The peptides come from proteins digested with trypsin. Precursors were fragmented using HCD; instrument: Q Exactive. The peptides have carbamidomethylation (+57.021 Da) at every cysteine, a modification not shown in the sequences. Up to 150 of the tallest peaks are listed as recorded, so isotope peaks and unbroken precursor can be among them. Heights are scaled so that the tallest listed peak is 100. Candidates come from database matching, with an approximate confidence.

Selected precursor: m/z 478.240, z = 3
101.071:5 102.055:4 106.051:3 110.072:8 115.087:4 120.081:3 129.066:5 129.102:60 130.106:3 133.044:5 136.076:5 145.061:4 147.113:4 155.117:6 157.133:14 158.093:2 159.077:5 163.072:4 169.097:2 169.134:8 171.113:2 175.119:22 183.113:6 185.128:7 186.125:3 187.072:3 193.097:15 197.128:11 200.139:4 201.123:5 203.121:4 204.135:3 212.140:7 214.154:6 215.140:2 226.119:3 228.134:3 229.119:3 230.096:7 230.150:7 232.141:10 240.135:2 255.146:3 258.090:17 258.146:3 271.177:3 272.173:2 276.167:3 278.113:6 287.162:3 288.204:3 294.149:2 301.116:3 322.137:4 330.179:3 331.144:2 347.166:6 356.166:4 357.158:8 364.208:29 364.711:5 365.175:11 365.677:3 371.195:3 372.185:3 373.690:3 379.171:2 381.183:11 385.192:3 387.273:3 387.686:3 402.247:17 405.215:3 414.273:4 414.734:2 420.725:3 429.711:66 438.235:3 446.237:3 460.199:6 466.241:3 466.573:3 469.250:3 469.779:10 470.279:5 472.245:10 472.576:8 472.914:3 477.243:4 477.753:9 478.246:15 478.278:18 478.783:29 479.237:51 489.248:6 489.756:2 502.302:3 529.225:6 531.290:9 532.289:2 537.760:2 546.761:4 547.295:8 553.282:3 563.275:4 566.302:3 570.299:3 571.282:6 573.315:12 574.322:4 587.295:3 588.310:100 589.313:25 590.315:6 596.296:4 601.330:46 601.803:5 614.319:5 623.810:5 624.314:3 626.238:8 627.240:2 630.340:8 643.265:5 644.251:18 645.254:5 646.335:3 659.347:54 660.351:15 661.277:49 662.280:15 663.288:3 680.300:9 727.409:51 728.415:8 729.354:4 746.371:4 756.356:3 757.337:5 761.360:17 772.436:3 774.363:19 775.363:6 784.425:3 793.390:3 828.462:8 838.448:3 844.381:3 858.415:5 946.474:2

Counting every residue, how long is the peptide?
13 residues in total.

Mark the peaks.
y1: 175.119
y2: 288.204
y3: 402.247
y4: 531.290
y5: 588.310
y6: 659.347
y6²⁺: 330.179
y7: 772.436
b2: 258.146
b4: 460.199
b6: 661.277
b6²⁺: 331.144
b7: 774.363
b7²⁺: 387.686
y1-NH3: 158.093
y2-NH3: 271.177
y5-H2O: 570.299
y5-NH3: 571.282
b2-H2O: 240.135
b5-H2O: 529.225
b6-H2O: 643.265
b6-NH3: 644.251
b6-H2O²⁺: 322.137
b7-H2O: 756.356
b7-NH3: 757.337
b7-NH3²⁺: 379.171
a2: 230.150
a7: 746.371
internal-GEN: 301.116
internal-LAGE: 371.195
immonium E: 102.055
y4 M+1: 532.289
y5 M+1: 589.313
y5 M+2: 590.315
b6-NH3 M+1: 645.254
y6 M+1: 660.351
b6 M+1: 662.280
b6 M+2: 663.288
b7 M+1: 775.363

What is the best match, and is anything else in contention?
KESDSNLAGENIR (prob. 99%)

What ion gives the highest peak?
The identity of the m/z 588.310 peak is y5: the last 5 residues (GENIR), charge 1+.

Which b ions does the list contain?
b2, b4, b6 and b7.